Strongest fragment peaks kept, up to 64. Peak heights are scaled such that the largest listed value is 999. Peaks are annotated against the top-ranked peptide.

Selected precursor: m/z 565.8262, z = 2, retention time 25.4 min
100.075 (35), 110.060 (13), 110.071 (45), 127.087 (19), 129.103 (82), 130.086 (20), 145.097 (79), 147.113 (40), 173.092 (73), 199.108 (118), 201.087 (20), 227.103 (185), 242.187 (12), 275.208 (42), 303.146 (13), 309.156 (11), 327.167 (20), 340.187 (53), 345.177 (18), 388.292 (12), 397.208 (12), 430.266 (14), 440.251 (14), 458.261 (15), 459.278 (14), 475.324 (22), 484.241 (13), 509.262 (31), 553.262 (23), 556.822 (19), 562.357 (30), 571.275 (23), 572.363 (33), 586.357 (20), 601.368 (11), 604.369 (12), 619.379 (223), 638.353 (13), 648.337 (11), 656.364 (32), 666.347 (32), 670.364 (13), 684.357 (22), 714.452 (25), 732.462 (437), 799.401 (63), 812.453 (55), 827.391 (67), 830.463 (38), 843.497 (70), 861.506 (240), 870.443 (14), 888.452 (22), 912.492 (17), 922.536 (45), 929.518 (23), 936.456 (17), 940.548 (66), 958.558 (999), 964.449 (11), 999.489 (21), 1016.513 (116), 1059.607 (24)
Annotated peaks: y1 +K = 147.113, y2 +K = 275.208, y3 +L = 388.292, y4 +S = 475.324, y5 +S = 562.357, y6 +G = 619.379, y7 +L = 732.462, y8 +E = 861.506, y9 +P = 958.558, y10 +T = 1059.607, b2 +AT = 173.092, y1-H2O = 129.103, y1-NH3 = 130.086, y6-H2O = 601.368, y7-H2O = 714.452, y8-H2O = 843.497, y9-H2O = 940.548, a2 = 145.097, precursor-H2O++ = 556.822, internal TP = 199.108, internal PE = 227.103, internal LK = 242.187, internal PEL = 340.187, internal LGSS = 345.177, internal PELG = 397.208, internal PELGS = 484.241, internal PELGSS = 571.275
Candidate peptides:
* ATPELGSSLKK (near certain)
Calculated mass: 1129.6343 Da
Matched intensity: 75%
Bonds covered: 10 of 10
From protein: WD repeat-containing protein 26 (WDR26, Q9H7D7)
Residues the ladder does not order: none

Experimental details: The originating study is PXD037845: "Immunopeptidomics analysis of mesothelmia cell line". Species sampled: Homo sapiens. Protease: none. Data acquired on Orbitrap Fusion.